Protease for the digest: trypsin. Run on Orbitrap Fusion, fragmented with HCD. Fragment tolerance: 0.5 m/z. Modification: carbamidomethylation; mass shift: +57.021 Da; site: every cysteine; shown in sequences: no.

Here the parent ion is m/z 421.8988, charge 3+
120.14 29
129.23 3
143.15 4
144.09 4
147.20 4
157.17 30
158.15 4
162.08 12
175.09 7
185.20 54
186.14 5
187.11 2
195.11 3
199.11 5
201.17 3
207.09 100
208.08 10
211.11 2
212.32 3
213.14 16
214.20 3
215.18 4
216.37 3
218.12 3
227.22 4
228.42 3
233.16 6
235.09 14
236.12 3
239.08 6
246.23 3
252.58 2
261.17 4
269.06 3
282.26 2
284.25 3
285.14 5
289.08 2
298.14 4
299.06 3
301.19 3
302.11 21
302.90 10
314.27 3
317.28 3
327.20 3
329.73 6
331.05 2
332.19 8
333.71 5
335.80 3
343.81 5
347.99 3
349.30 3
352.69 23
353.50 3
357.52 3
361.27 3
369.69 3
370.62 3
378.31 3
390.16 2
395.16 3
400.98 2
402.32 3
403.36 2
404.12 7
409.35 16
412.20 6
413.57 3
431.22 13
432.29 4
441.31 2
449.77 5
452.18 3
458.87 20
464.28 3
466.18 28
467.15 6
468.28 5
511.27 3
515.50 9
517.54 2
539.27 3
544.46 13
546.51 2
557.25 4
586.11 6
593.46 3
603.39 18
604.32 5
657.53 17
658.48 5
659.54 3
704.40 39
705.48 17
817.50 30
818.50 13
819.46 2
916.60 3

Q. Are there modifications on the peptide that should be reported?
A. No, none to report.

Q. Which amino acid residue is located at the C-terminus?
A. R (arginine).

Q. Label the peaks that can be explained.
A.
120.14 → F immonium
157.17 → y1-H2O
175.09 → y1
207.09 → a2
235.09 → b2
302.11 → y4++
352.69 → y5++
409.35 → y6++
458.87 → y7++
466.18 → y3
467.15 → y3 M+1
515.50 → y8++
603.39 → y4
604.32 → y4 M+1
704.40 → y5
705.48 → y5 M+1
817.50 → y6
818.50 → y6 M+1
916.60 → y7

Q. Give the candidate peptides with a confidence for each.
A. SFLVITHYQR
ID confidence: very strong, 99%

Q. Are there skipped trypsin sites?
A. No missed sites.

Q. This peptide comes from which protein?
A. Fe-S cluster assembly ATPase SufC (sufC, A0A1S1P444), residues 197 to 206.

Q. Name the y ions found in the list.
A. y1, y3, y4, y5, y6, y7 and y8.

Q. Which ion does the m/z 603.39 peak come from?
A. The peak at m/z 603.39 belongs to y4, i.e. the last 4 residues (HYQR), charge 1+.